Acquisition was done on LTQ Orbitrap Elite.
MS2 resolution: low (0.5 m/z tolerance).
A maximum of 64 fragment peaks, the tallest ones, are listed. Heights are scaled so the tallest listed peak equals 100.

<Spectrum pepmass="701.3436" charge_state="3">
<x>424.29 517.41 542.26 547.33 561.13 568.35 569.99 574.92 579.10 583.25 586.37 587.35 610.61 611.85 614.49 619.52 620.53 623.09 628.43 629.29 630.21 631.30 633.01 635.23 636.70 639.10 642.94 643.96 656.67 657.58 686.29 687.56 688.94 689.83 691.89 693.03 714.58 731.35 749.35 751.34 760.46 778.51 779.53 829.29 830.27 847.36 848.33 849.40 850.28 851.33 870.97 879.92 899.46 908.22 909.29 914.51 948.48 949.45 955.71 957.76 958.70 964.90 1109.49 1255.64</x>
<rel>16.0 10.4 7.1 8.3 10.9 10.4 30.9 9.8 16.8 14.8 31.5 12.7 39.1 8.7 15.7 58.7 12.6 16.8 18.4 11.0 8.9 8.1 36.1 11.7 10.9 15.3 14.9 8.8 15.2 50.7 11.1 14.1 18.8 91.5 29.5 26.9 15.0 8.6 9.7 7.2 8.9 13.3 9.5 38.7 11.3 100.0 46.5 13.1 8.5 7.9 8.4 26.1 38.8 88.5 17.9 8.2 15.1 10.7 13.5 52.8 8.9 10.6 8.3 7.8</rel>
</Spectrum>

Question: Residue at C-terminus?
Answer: Arginine (R).

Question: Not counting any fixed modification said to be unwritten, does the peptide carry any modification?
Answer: Yes. Modification list: phosphorylation on S16.

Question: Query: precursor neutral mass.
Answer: Evaluating 3 × (m/z − 1.00728) gives 2101.009 Da.

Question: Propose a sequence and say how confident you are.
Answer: STVGTTKPPAESVYTS(ph)LQR
Reliability: probable
Alternatives: STVGTTKPPAESVYT(ph)SLQR - unlikely

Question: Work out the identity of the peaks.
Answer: 517.41 (y8++); 547.33 (b6); 569.99 (b12-H2O++); 579.10 (b12++); 583.25 (y4); 586.37 (y5-H3PO4); 587.35 (y5-H3PO4 13C); 619.52 (b13-H2O++); 628.43 (b13++); 714.58 (y12++); 749.35 (y6-H3PO4); 751.34 (b15-H2O++); 760.46 (b15++); 778.51 (y13++); 829.29 (y14++); 847.36 (y6); 848.33 (y6 13C); 879.92 (y15++); 908.22 (y16++); 957.76 (y17++); 1255.64 (b13)